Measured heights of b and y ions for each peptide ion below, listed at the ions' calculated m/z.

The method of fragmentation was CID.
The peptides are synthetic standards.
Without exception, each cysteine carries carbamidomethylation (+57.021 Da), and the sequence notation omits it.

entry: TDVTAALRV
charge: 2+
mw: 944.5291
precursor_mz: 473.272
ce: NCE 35
peaks:
  - [217.0819, 17, "b2"]
  - [265.1765, 1, "y5++"]
  - [274.1874, 14, "y2"]
  - [315.7003, 1, "y6++"]
  - [316.1503, 22, "b3"]
  - [365.2345, 7, "y7++"]
  - [387.2714, 15, "y3"]
  - [414.7323, 100, "b8++"]
  - [417.1980, 16, "b4"]
  - [422.7480, 1, "y8++"]
  - [458.3085, 33, "y4"]
  - [488.2351, 10, "b5"]
  - [529.3456, 31, "y5"]
  - [559.2722, 8, "b6"]
  - [630.3933, 52, "y6"]
  - [672.3563, 8, "b7"]
  - [729.4617, 30, "y7"]
  - [828.4574, 10, "b8"]
  - [844.4887, 1, "y8"]

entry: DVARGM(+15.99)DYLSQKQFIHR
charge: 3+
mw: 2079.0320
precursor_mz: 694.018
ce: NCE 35
peaks:
  - [213.1346, 1, "y3++"]
  - [215.1026, 1, "b2"]
  - [250.1348, 1, "b5++"]
  - [286.1397, 3, "b3"]
  - [312.1779, 11, "y2"]
  - [350.6981, 2, "y5++"]
  - [381.1660, 2, "b7++"]
  - [414.7456, 7, "y6++"]
  - [425.2619, 12, "y3"]
  - [442.2408, 5, "b4"]
  - [462.6976, 4, "b8++"]
  - [499.2623, 3, "b5"]
  - [519.2397, 6, "b9++"]
  - [522.2909, 25, "y8++"]
  - [572.3303, 47, "y4"]
  - [578.8329, 31, "y9++"]
  - [646.2977, 17, "b6"]
  - [660.3646, 100, "y10++"]
  - [700.3889, 34, "y5"]
  - [717.8781, 3, "y11++"]
  - [754.8618, 8, "b13++"]
  - [761.3246, 41, "b7"]
  - [791.3958, 4, "y12++"]
  - [819.9065, 11, "y13++"]
  - [828.3959, 33, "b14++"]
  - [828.4839, 33, "y6"]
  - [884.9380, 5, "b15++"]
  - [924.3880, 20, "b8"]
  - [933.4756, 5, "y15++"]
  - [953.4674, 37, "b16++"]
  - [956.5425, 13, "y7"]
  - [1037.4720, 19, "b9"]
  - [1043.5745, 19, "y8"]
  - [1124.5040, 8, "b10"]
  - [1156.6586, 2, "y9"]
  - [1252.5626, 9, "b11"]
  - [1319.7219, 1, "y10"]
  - [1380.6576, 2, "b12"]
  - [1768.8687, 1, "b15"]

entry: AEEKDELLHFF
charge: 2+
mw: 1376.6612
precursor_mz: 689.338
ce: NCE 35
peaks:
  - [201.0870, 2, "b2"]
  - [287.1294, 1, "b5++"]
  - [313.1547, 21, "y2"]
  - [330.1296, 3, "b3"]
  - [351.6507, 1, "b6++"]
  - [403.2158, 1, "y6++"]
  - [408.1927, 1, "b7++"]
  - [450.2136, 24, "y3"]
  - [458.2245, 3, "b4"]
  - [524.7767, 8, "y8++"]
  - [533.2642, 93, "b9++"]
  - [563.2977, 13, "y4"]
  - [573.2515, 9, "b5"]
  - [589.2980, 48, "y9++"]
  - [606.7984, 100, "b10++"]
  - [653.8193, 5, "y10++"]
  - [676.3817, 11, "y5"]
  - [702.2941, 4, "b6"]
  - [805.4243, 8, "y6"]
  - [815.3781, 11, "b7"]
  - [920.4512, 19, "y7"]
  - [928.4622, 43, "b8"]
  - [1048.5463, 11, "y8"]
  - [1065.5211, 33, "b9"]
  - [1177.5887, 4, "y9"]
  - [1212.5895, 1, "b10"]
  - [1306.6313, 1, "y10"]

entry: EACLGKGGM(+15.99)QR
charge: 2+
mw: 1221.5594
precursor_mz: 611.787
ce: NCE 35
peaks:
  - [175.1190, 2, "y1"]
  - [201.0870, 8, "b2"]
  - [303.1775, 2, "y2"]
  - [330.1627, 5, "b6++"]
  - [361.1176, 2, "b3"]
  - [375.1898, 2, "y7++"]
  - [387.1842, 3, "b8++"]
  - [450.2129, 1, "y3"]
  - [460.7019, 100, "b9++"]
  - [474.2017, 5, "b4"]
  - [507.2344, 7, "y4"]
  - [524.7311, 68, "b10++"]
  - [531.2231, 5, "b5"]
  - [564.2559, 11, "y5"]
  - [659.3181, 1, "b6"]
  - [692.3508, 3, "y6"]
  - [716.3396, 2, "b7"]
  - [749.3723, 11, "y7"]
  - [773.3610, 2, "b8"]
  - [862.4564, 2, "y8"]
  - [920.3964, 79, "b9"]
  - [1022.4870, 5, "y9"]
  - [1048.4551, 12, "b10"]
  - [1093.5242, 8, "y10"]

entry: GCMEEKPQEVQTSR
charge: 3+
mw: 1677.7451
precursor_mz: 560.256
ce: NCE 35
peaks:
  - [175.1190, 2, "y1"]
  - [218.0594, 13, "b2"]
  - [246.1323, 1, "y4++"]
  - [262.1510, 1, "y2"]
  - [295.6665, 1, "y5++"]
  - [349.0999, 6, "b3"]
  - [360.1878, 1, "y6++"]
  - [363.1987, 5, "y3"]
  - [368.1436, 1, "b6++"]
  - [416.6700, 1, "b7++"]
  - [424.2170, 1, "y7++"]
  - [472.7434, 4, "y8++"]
  - [478.1425, 2, "b4"]
  - [491.2572, 10, "y4"]
  - [536.7909, 11, "y9++"]
  - [545.2206, 9, "b9++"]
  - [590.3256, 3, "y5"]
  - [594.7548, 6, "b10++"]
  - [601.3122, 16, "y10++"]
  - [607.1851, 2, "b5"]
  - [658.7841, 4, "b11++"]
  - [665.8335, 41, "y11++"]
  - [709.3079, 2, "b12++"]
  - [719.3682, 2, "y6"]
  - [731.3538, 100, "y12++"]
  - [735.2800, 1, "b6"]
  - [811.3691, 1, "y13++"]
  - [832.3328, 1, "b7"]
  - [847.4268, 1, "y7"]
  - [944.4796, 1, "y8"]
  - [1089.4340, 1, "b9"]
  - [1188.5023, 1, "b10"]

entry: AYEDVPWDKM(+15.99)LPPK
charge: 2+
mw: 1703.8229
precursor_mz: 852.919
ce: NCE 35
peaks:
  - [244.1656, 1, "y2"]
  - [341.2183, 17, "y3"]
  - [364.1503, 2, "b3"]
  - [422.7335, 1, "y7++"]
  - [454.3024, 2, "y4"]
  - [479.1772, 15, "b4"]
  - [515.7731, 2, "y8++"]
  - [564.2995, 16, "y9++"]
  - [578.2457, 14, "b5"]
  - [601.3378, 2, "y5"]
  - [613.8337, 22, "y10++"]
  - [626.2712, 1, "b10++"]
  - [671.3472, 6, "y11++"]
  - [675.2985, 2, "b6"]
  - [729.4327, 16, "y6"]
  - [731.3396, 1, "b12++"]
  - [735.8685, 5, "y12++"]
  - [779.8660, 3, "b13++"]
  - [817.4001, 4, "y13++"]
  - [844.4597, 8, "y7"]
  - [861.3777, 1, "b7"]
  - [976.4047, 3, "b8"]
  - [1030.5391, 5, "y8"]
  - [1104.4996, 1, "b9"]
  - [1127.5918, 100, "y9"]
  - [1226.6602, 5, "y10"]
  - [1251.5350, 2, "b10"]
  - [1341.6871, 2, "y11"]
  - [1364.6191, 19, "b11"]
  - [1461.6719, 1, "b12"]
  - [1470.7297, 1, "y12"]
  - [1558.7246, 1, "b13"]

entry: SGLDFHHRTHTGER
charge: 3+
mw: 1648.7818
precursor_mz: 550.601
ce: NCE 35
peaks:
  - [175.1190, 8, "y1"]
  - [258.1448, 8, "b3"]
  - [300.1484, 1, "y5++"]
  - [304.1616, 1, "y2"]
  - [329.1532, 1, "b6++"]
  - [350.6723, 2, "y6++"]
  - [361.1830, 5, "y3"]
  - [373.1718, 15, "b4"]
  - [428.7228, 38, "y7++"]
  - [462.2307, 16, "y4"]
  - [475.7332, 12, "b8++"]
  - [497.2523, 81, "y8++"]
  - [520.2402, 5, "b5"]
  - [526.2570, 8, "b9++"]
  - [565.7817, 58, "y9++"]
  - [594.7865, 9, "b10++"]
  - [599.2896, 9, "y5"]
  - [639.3160, 100, "y10++"]
  - [645.3104, 1, "b11++"]
  - [657.2991, 24, "b6"]
  - [673.8210, 1, "b12++"]
  - [696.8294, 97, "y11++"]
  - [700.3373, 12, "y6"]
  - [738.3423, 31, "b13++"]
  - [753.3715, 22, "y12++"]
  - [781.8822, 6, "y13++"]
  - [794.3580, 9, "b7"]
  - [856.4384, 1, "y7"]
  - [950.4591, 1, "b8"]
  - [1051.5068, 1, "b9"]
  - [1188.5657, 1, "b10"]

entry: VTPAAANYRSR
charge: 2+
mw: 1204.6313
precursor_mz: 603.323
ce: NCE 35
peaks:
  - [175.1190, 1, "y1"]
  - [201.1234, 2, "b2"]
  - [262.1510, 2, "y2"]
  - [298.1761, 1, "b3"]
  - [348.1828, 1, "y5++"]
  - [369.2133, 1, "b4"]
  - [383.7014, 2, "y6++"]
  - [418.2521, 1, "y3"]
  - [419.2199, 2, "y7++"]
  - [440.2504, 1, "b5"]
  - [454.7385, 1, "y8++"]
  - [503.2649, 100, "y9++"]
  - [511.2875, 1, "b6"]
  - [553.7887, 11, "y10++"]
  - [581.3154, 20, "y4"]
  - [625.3304, 1, "b7"]
  - [695.3583, 2, "y5"]
  - [766.3954, 4, "y6"]
  - [788.3937, 1, "b8"]
  - [837.4326, 3, "y7"]
  - [908.4697, 1, "y8"]
  - [944.4948, 2, "b9"]
  - [1005.5225, 7, "y9"]
  - [1031.5269, 3, "b10"]
  - [1106.5702, 1, "y10"]

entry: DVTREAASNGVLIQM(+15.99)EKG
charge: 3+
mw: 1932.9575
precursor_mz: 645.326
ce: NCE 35
peaks:
  - [204.1343, 2, "y2"]
  - [215.1026, 2, "b2"]
  - [301.1506, 1, "b5++"]
  - [316.1503, 2, "b3"]
  - [333.1768, 2, "y3"]
  - [361.1811, 5, "y6++"]
  - [372.1878, 2, "b7++"]
  - [417.7231, 9, "y7++"]
  - [467.2573, 4, "y8++"]
  - [472.2514, 4, "b4"]
  - [480.2122, 10, "y4"]
  - [501.2360, 14, "b10++"]
  - [550.7702, 57, "b11++"]
  - [596.3055, 6, "y11++"]
  - [601.2940, 10, "b5"]
  - [607.3122, 100, "b12++"]
  - [608.2708, 57, "y5"]
  - [663.8542, 13, "b13++"]
  - [667.3427, 2, "y13++"]
  - [672.3311, 6, "b6"]
  - [721.3549, 20, "y6"]
  - [727.8835, 10, "b14++"]
  - [743.3682, 7, "b7"]
  - [801.4012, 8, "b15++"]
  - [809.9145, 4, "y15++"]
  - [830.4003, 5, "b8"]
  - [834.4390, 31, "y7"]
  - [860.4384, 5, "y16++"]
  - [865.9225, 23, "b16++"]
  - [933.5074, 3, "y8"]
  - [944.4432, 2, "b9"]
  - [990.5289, 2, "y9"]
  - [1001.4647, 4, "b10"]
  - [1100.5331, 8, "b11"]
  - [1104.5718, 2, "y10"]
  - [1191.6038, 1, "y11"]
  - [1213.6172, 2, "b12"]
  - [1262.6409, 1, "y12"]
  - [1326.7012, 1, "b13"]

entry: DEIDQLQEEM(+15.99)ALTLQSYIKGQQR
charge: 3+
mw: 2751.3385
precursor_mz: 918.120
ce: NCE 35
peaks:
  - [303.1775, 1, "y2"]
  - [358.1609, 6, "b3"]
  - [365.2219, 1, "y6++"]
  - [431.2361, 1, "y3"]
  - [473.1878, 5, "b4"]
  - [488.2576, 5, "y4"]
  - [490.2696, 5, "y8++"]
  - [554.2989, 4, "y9++"]
  - [601.2464, 7, "b5"]
  - [610.8409, 7, "y10++"]
  - [616.3525, 3, "y5"]
  - [661.3647, 15, "y11++"]
  - [714.3304, 14, "b6"]
  - [717.9068, 5, "y12++"]
  - [729.4366, 3, "y6"]
  - [753.4254, 8, "y13++"]
  - [826.9431, 13, "y14++"]
  - [842.3890, 6, "b7"]
  - [891.4644, 26, "y15++"]
  - [892.4999, 21, "y7"]
  - [955.9857, 55, "y16++"]
  - [971.4316, 3, "b8"]
  - [979.5320, 2, "y8"]
  - [1020.0150, 100, "y17++"]
  - [1076.5570, 68, "y18++"]
  - [1100.4742, 2, "b9"]
  - [1107.5906, 1, "y9"]
  - [1133.0514, 4, "b19++"]
  - [1140.5863, 29, "y19++"]
  - [1161.5621, 2, "b20++"]
  - [1198.0997, 84, "y20++"]
  - [1220.6746, 1, "y10"]
  - [1225.5914, 2, "b21++"]
  - [1247.5096, 2, "b10"]
  - [1254.6417, 16, "y21++"]
  - [1289.6207, 1, "b22++"]
  - [1318.5468, 2, "b11"]
  - [1321.7223, 1, "y11"]
  - [1431.6309, 2, "b12"]
  - [1434.8064, 1, "y12"]
  - [1505.8435, 1, "y13"]
  - [1532.6785, 1, "b13"]
  - [1645.7626, 1, "b14"]
  - [1652.8789, 1, "y14"]
  - [1773.8212, 1, "b15"]
  - [1860.8531, 1, "b16"]